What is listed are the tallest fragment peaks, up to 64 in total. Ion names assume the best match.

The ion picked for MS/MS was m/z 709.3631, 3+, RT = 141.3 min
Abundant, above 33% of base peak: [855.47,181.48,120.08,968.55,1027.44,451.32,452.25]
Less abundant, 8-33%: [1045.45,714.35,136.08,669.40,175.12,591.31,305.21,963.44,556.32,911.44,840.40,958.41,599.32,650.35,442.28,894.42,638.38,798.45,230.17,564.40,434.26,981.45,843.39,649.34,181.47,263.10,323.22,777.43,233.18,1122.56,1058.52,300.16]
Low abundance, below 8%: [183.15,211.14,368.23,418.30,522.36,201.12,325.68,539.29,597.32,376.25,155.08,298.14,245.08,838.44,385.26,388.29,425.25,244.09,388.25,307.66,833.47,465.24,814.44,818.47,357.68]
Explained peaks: 120.08 (imm(F)), 155.08 (int(GP)), 175.12 (y1), 183.15 (int(PL-28)), 201.12 (int(SI)), 211.14 (int(PL)), 245.08 (int(DE)), 263.10 (int(FD)), 300.16 (int(LGE)), 305.21 (whole tag), 368.23 (y3-17), 385.26 (y3), 425.25 (y4-17), 442.28 (y4), 452.25 (b1), 539.29 (y5-17), 556.32 (y5), 599.32 (b2), 650.35 (b3-64), 669.40 (y6), 714.35 (b3), 798.45 (y7), 838.44 (y8-17), 843.39 (b4), 855.47 (y8), 894.42 (b5-64), 958.41 (b5), 968.55 (y9), 981.45 (b6-64), 1027.44 (b6-18), 1045.45 (b6)
Shortlist: {"[TMTpro]-M[Oxidation]FDEDSILGELNGPLR": "99%"}
Calculated monoisotopic mass: 2125.0686 Da | Precursor mass error: -0.5 ppm | Share of listed intensity explained: 58% | Bond coverage: 14 of 15

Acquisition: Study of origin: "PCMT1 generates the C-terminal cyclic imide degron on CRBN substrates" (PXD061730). Organisms in this study: Homo sapiens and Mus musculus. Experimental condition: run type: fraction series; material: hippocampus; tmt channels: wild type and Crbn knockout mice (4 each); fraction: 7. Cleavage enzyme: trypsin. Note that the data were acquired on Orbitrap Eclipse with HCD fragmentation.